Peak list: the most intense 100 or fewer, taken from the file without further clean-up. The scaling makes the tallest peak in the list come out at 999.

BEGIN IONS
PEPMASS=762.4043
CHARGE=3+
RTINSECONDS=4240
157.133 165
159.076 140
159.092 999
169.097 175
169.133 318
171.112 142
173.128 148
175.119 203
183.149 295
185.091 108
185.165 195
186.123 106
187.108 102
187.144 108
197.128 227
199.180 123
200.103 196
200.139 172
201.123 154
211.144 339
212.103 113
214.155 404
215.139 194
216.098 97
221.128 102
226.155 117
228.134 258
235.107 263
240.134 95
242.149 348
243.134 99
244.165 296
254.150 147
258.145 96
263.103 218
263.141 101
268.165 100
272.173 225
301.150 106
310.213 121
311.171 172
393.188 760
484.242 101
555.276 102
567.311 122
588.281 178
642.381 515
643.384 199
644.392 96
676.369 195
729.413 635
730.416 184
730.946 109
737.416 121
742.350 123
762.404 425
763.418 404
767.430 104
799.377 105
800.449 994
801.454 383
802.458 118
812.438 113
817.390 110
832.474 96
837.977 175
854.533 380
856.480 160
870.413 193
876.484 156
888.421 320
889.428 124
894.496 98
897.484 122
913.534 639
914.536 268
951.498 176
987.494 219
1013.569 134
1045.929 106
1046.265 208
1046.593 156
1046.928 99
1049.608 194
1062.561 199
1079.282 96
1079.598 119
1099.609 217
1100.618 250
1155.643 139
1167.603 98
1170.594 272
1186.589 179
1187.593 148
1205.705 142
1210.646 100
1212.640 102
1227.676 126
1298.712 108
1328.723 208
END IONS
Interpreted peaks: 159.076 -> b2; 159.092 -> imm. W; 200.103 -> int AGA; 228.134 -> int GAV; 240.134 -> int GVT-H2O; 242.149 -> int AVA; 244.165 -> a3; 254.150 -> b3-H2O; 258.145 -> int GVT; 301.150 -> int TAGA; 588.281 -> b6; 642.381 -> y6; 643.384 -> y6+i; 644.392 -> y6+2i; 729.413 -> y7; 730.416 -> y7+i; 742.350 -> b8-H2O; 762.404 -> precursor^3; 799.377 -> b9-H2O; 800.449 -> y8; 801.454 -> y8+i; 802.458 -> y8+2i; 817.390 -> b9; 870.413 -> b10-H2O; 888.421 -> b10; 889.428 -> b10+i; 913.534 -> y9; 914.536 -> y9+i; 987.494 -> b11; 1099.609 -> y10; 1100.618 -> y10+i; 1186.589 -> b13; 1187.593 -> b13+i; 1210.646 -> y11-NH3; 1227.676 -> y11; 1298.712 -> y12
Sequences that fit:
* SALC[Carbamidomethyl]GVTAGAVAQWLASPADLVK (prob. 99%)
Explained intensity: 46%
Backbone bonds with an ion: 11 of 22
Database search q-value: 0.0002
Protein's organism: Drosophila melanogaster

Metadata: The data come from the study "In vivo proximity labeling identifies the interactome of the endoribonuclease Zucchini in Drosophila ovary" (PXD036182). The sample was sourced from Drosophila melanogaster. Conditions of this sample: material: ovary; genotype: transgenic Zucchini-TurboID; treatment: bait: Zucchini-TurboID; extract: streptavidin-enriched biotinylated peptides. Peptides were produced with trypsin as the protease. MS2 spectra: HCD, acquired on Orbitrap Eclipse.